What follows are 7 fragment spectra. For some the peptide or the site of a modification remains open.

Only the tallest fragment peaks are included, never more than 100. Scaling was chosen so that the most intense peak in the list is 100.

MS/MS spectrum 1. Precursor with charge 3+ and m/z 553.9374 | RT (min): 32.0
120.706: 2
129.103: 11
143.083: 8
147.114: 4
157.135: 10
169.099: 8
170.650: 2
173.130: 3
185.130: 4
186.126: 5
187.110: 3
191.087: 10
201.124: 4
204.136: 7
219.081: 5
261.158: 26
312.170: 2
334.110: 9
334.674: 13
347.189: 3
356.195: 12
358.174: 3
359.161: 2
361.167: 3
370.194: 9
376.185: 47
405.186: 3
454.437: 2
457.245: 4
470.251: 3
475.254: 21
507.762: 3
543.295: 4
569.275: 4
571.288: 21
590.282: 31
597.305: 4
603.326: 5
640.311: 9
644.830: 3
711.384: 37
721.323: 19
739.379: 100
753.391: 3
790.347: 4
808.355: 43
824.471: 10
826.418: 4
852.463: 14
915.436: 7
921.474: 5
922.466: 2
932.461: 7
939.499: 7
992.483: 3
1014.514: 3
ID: VGREEPAISMDVN(deam)GGK (confidence 99%)
Formula: C68H114N20O26S
Monoisotopic mass: 1658.7934 Da
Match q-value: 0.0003
From protein: Coatomer subunit beta' (LOC113504086, A0A7E5WNS7)
Peak annotations: b7 739.379 | y4 376.185 | y8 808.355 | a7 711.384 | y6 590.282 | y3 261.158 | b5 571.288 | y5 475.254 | y7 721.323 | b8 852.463 | b6++ 334.674 | a2 129.103 | a8 824.471 | internal SM-CO 191.087 | internal AI-CO 157.135 | internal SMD 334.110 | b7++ 370.194 | internal PA 169.099 | b9 939.499 | y2 204.136 | internal SM 219.081 | y2-H2O 186.126 | y8-H2O 790.347 | internal IS 201.124 | a5 543.295 | y1 147.114 | internal AI 185.130 | y7++ 361.167 | internal IS-CO 173.130 | y4-H2O 358.174 | b9++ 470.251 | y2-NH3 187.110 | y10 992.483 | b9-NH3 922.466 | y4-NH3 359.161

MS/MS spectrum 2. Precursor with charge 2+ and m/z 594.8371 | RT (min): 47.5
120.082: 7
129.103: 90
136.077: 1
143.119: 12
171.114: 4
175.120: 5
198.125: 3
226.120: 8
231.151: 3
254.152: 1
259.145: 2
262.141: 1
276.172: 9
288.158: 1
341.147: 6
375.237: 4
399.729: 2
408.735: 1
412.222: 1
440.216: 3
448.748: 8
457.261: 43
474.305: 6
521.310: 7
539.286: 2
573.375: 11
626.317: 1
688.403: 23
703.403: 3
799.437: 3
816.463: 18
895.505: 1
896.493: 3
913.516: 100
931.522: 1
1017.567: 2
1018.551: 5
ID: FKPQDVVSIR (confidence 90%)
Formula: C54H89N15O15
Monoisotopic mass: 1187.6663 Da
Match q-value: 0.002
Cleavage: one end was not made by the enzyme
Peak annotations: y8 913.516 | y8++ 457.261 | y6 688.403 | y7 816.463 | y5 573.375 | b2 276.172 | internal PQ 226.120 | y8-NH3++ 448.748 | y9++ 521.310 | imm F 120.082 | y4 474.305 | internal PQD 341.147 | y1 175.120 | y3 375.237 | y7-NH3 799.437 | internal PQDV 440.216 | internal PQ-CO 198.125 | y8-NH3 896.493 | b2-NH3 259.145 | internal PQDVV 539.286 | y7-H2O++ 399.729 | y7++ 408.735 | internal PQDVVS 626.317 | y8-H2O 895.505

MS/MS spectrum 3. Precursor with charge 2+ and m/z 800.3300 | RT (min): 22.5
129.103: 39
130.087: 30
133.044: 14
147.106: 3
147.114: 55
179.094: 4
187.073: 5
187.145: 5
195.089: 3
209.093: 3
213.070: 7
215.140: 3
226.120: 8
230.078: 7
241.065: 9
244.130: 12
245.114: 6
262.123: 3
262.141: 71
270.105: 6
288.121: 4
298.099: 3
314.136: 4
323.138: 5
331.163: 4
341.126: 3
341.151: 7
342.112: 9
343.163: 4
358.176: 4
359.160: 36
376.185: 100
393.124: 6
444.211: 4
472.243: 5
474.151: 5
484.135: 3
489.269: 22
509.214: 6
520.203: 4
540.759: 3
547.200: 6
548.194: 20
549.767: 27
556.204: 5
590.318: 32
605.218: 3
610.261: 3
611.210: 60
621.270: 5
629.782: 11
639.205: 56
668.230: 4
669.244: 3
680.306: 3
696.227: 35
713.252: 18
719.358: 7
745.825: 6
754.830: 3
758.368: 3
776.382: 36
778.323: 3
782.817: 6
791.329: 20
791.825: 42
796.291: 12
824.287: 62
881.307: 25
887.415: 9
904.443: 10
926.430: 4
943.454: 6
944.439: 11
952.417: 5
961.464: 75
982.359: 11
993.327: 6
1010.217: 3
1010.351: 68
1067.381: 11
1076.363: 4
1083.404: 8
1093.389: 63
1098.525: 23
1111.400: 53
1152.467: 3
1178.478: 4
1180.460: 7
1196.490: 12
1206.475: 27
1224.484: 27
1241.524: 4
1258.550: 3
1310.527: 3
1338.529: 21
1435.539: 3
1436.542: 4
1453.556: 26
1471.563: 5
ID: C(pyrocam)PTC(cam)HGQGETINDK (confidence 75%)
Peak annotations: y3 376.185 | y9 961.464 | y2 262.141 | b9 1010.351 | b10-H2O 1093.389 | b7 824.287 | a5 611.210 | b5 639.205 | y1 147.114 | b10 1111.400 | precursor-NH3++ 791.825 | y1-H2O 129.103 | y3-NH3 359.160 | y7 776.382 | b6 696.227 | y5 590.318 | y1-NH3 130.087 | b11-H2O 1206.475 | b11 1224.484 | y10++ 549.767 | b13 1453.556 | b8 881.307 | y10 1098.525 | y4 489.269 | b12 1338.529 | precursor-H2O++ 791.329 | imm C(cam) 133.044 | a11 1196.490 | a7 796.291 | y2-H2O 244.130 | a9 982.359 | y9-NH3 944.439 | y11++ 629.782 | y8 904.443 | b2 241.065 | b3 342.112 | y8-NH3 887.415 | a10 1083.404 | a2 213.070 | internal ND 230.078 | y6 719.358 | b10-H2O++ 547.200 | internal C(cam)H-CO 270.105 | y2-NH3 245.114 | b9-NH3 993.327 | y9-H2O 943.454 | b10++ 556.204 | internal TI-CO 187.145 | internal GE 187.073 | y11-NH3++ 621.270 | y4-NH3 472.243 | a6 668.230 | b13-H2O iso1 1436.542 | internal IND 343.163 | y8-NH3++ 444.211 | y11-NH3 1241.524 | internal GET 288.121 | y3-H2O 358.176 | b4-H2O 484.135 | internal TI 215.140 | internal C(cam)H 298.099 | y10-H2O++ 540.759 | y11 1258.550 | a12 1310.527 | internal HG 195.089 | y12++ 680.306 | b13-H2O 1435.539 | y7-H2O 758.368

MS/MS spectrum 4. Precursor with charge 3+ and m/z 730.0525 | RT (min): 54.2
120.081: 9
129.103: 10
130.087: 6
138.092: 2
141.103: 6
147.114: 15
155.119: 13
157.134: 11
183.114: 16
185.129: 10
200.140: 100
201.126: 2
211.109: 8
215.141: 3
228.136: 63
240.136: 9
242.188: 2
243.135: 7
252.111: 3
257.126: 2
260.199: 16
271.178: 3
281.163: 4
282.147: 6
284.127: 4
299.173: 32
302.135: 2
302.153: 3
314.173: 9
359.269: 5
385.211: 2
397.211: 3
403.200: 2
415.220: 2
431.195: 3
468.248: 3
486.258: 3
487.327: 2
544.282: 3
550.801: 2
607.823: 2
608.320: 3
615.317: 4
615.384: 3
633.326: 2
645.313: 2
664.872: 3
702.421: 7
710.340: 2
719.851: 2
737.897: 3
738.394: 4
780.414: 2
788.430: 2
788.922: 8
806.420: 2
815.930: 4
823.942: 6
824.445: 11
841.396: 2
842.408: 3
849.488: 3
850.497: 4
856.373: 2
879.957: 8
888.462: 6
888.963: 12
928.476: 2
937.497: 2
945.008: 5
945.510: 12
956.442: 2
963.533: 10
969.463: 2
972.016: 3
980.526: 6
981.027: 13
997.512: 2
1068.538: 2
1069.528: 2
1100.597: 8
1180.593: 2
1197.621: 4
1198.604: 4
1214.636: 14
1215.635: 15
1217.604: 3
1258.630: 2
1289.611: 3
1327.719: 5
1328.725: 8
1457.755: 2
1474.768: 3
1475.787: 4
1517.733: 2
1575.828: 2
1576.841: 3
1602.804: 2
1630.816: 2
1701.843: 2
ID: NLALEATFIN(deam)HNFSQQVLK (confidence 85%)
Formula: C99H154N26O30
Monoisotopic mass: 2187.1324 Da
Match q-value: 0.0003
From protein: Eukaryotic translation initiation factor 3 subunit D (LOC113492047, A0A7E5VA16)
Peak annotations: a2 200.140 | b2 228.136 | b3 299.173 | y2 260.199 | y10 1215.635 | y1 147.114 | y17++ 981.027 | y15++ 888.963 | y16++ 945.510 | internal LA-CO 157.134 | y14++ 824.445 | y8 963.533 | internal LA 185.129 | y1-H2O 129.103 | internal ALE 314.173 | imm F 120.081 | y11 1328.725 | y9 1100.597 | y13++ 788.922 | y15-H2O++ 879.957 | b2-NH3 211.109 | y6 702.421 | internal LE 243.135 | b3-NH3 282.147 | y1-NH3 130.087 | y3 359.269 | y12 1475.787 | y14-NH3++ 815.930 | y10-H2O 1197.621 | y10-NH3 1198.604 | b3-H2O 281.163 | y12++ 738.394 | internal HN 252.111 | y10++ 608.320 | internal LE-CO 215.141 | a3 271.178 | y13 1576.841 | y11++ 664.872 | y7 849.488 | y17-H2O++ 972.016 | y5 615.384 | b15-H2O++ 842.408 | y14-NH3 1630.816 | y4 487.327 | y9++ 550.801 | y2-H2O 242.188 | internal LEAT 415.220 | internal QQ 257.126 | internal ALEA 385.211 | y12-H2O 1457.755 | y13-NH3++ 780.414 | b15 1701.843

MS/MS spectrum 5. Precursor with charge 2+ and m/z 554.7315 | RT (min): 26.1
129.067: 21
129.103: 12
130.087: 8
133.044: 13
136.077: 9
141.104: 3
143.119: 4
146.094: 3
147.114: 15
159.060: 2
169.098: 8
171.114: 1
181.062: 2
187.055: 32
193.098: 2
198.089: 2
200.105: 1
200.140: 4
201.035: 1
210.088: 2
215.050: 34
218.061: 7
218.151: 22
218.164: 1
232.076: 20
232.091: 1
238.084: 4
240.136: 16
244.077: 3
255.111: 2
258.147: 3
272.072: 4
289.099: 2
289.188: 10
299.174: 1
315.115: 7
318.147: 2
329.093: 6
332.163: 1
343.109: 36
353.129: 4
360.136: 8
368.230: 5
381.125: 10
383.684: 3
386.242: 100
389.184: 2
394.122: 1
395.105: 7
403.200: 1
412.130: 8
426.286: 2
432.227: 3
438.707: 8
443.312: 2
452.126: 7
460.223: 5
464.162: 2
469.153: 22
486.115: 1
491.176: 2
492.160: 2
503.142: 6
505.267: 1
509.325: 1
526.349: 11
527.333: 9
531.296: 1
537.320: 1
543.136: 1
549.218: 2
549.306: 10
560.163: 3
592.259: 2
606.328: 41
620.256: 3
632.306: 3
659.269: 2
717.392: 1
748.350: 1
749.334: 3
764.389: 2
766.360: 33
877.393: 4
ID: C(cam)AQ(-nh3)C(cam)GYPAAK (confidence 75%)
Peak annotations: y4 386.242 | y6 606.328 | b3 343.109 | y7 766.360 | y2 218.151 | b2 232.076 | internal PAA 240.136 | y1 147.114 | a1 133.044 | y1-H2O 129.103 | y3 289.188 | y5 549.306 | internal C(cam)GY 381.125 | imm Y 136.077 | internal PA 169.098 | y1-NH3 130.087 | internal C(cam)G 218.061 | a3 315.115 | b4 503.142 | internal Q(-nh3)C(cam)G 329.093 | y4-H2O 368.230 | y8 877.393 | y2-H2O 200.140 | internal Q(-nh3)C(cam) 272.072 | internal Q(-nh3)C(cam)-CO 244.077 | b5 560.163 | y7-NH3 749.334 | y7++ 383.684 | internal PA-CO 141.104 | internal GYPA 389.184 | internal GYP 318.147 | internal Q(-nh3)C(cam)GY 492.160 | b5-NH3 543.136 | internal YPAA 403.200 | b4-NH3 486.115 | internal YPA 332.163

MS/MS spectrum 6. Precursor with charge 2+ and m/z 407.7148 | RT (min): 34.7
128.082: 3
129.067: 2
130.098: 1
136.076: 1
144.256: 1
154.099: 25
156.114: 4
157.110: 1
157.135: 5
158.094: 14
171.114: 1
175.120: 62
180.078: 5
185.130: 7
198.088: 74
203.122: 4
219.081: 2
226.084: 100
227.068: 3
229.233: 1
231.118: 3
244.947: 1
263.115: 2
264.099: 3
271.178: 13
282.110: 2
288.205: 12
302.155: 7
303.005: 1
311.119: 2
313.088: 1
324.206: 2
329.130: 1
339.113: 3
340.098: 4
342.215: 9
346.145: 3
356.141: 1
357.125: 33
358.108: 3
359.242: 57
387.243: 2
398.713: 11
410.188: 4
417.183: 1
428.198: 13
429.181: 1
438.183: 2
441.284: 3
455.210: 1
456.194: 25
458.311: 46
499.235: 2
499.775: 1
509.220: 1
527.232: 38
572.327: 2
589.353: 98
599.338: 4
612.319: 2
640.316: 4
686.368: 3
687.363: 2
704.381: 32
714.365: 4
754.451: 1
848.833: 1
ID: D(-h2o)QMVALR (confidence 75%)
Peak annotations: b2 226.084 | y5 589.353 | a2 198.088 | y1 175.120 | y3 359.242 | y4 458.311 | b5 527.232 | b3 357.125 | b4 456.194 | y1-NH3 158.094 | y2-NH3 271.178 | a4 428.198 | y2 288.205 | precursor-H2O++ 398.713 | y3-NH3 342.215 | internal MVA 302.155 | internal AL 185.130 | internal AL-CO 157.135 | b3-NH3 340.098 | b6 640.316 | internal MV-CO 203.122 | b3-H2O 339.113 | internal MV 231.118 | y4-NH3 441.284 | y5-NH3 572.327 | a5 499.235 | a6 612.319 | b4-H2O 438.183 | a3 329.130 | y1-H2O 157.110 | b5-H2O 509.220 | internal VA 171.114

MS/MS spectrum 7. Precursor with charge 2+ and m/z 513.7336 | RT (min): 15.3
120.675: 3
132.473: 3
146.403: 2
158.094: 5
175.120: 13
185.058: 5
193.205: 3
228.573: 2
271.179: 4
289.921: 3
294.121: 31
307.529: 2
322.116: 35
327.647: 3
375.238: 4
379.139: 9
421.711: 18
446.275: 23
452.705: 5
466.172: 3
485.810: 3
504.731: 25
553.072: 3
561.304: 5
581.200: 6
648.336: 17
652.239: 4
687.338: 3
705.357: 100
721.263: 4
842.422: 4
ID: SN(-nh3)HGSDASLR (confidence 75%)
Peak annotations: y7 705.357 | b3 322.116 | a3 294.121 | precursor-H2O++ 504.731 | y4 446.275 | y8++ 421.711 | y6 648.336 | y1 175.120 | b4 379.139 | b6 581.200 | y5 561.304 | y1-NH3 158.094 | b2 185.058 | b8-H2O 721.263 | y2-NH3 271.179 | y3 375.238 | y8 842.422 | b7 652.239 | b5 466.172

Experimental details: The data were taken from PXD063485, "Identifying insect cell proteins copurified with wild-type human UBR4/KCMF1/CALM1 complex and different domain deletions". The sample analysed here came from Trichoplusia ni. Experimental condition: strain: High Five cells; material: purified recombinant human UBR4/KCMF1/CALM1 complex with copurified insect proteins; extract: HisTrap affinity and size-exclusion purification. Digested with trypsin. Spectra from Orbitrap Exploris 480, fragmentation method HCD.